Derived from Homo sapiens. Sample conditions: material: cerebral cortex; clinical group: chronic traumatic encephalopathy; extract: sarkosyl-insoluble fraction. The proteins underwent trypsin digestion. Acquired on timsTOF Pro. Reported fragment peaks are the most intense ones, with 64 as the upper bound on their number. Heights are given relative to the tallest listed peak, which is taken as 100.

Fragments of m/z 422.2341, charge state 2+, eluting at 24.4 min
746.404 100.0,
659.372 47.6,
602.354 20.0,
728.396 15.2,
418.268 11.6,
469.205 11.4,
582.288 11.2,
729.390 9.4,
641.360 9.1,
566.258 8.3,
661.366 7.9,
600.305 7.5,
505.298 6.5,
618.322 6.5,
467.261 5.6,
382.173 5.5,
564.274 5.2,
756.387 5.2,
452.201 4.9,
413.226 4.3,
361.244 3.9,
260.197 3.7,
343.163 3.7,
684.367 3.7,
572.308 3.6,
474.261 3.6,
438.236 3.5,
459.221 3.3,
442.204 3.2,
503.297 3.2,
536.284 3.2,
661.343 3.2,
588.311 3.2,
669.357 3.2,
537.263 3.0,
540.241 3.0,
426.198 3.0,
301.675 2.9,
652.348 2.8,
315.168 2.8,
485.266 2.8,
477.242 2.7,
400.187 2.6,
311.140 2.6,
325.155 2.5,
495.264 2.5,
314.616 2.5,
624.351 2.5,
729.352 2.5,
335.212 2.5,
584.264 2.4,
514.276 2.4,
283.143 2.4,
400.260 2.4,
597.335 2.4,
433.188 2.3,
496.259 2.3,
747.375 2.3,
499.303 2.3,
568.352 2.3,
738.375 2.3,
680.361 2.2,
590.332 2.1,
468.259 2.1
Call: PSGPSGTLK 0.99
Mods: none | Bond coverage: 7 of 8 | From protein: Fascin (FSCN1, Q16658) | Taxon: Homo sapiens
Assigned peaks: [(260.197, "y2"), (301.675, "y6 2+"), (343.163, "int PSGT"), (361.244, "y3"), (413.226, "precursor-H2O 2+"), (418.268, "y4"), (426.198, "b5"), (505.298, "y5"), (566.258, "b7-H2O"), (584.264, "b7"), (602.354, "y6"), (641.360, "y7-H2O"), (659.372, "y7"), (728.396, "y8-H2O"), (746.404, "y8")]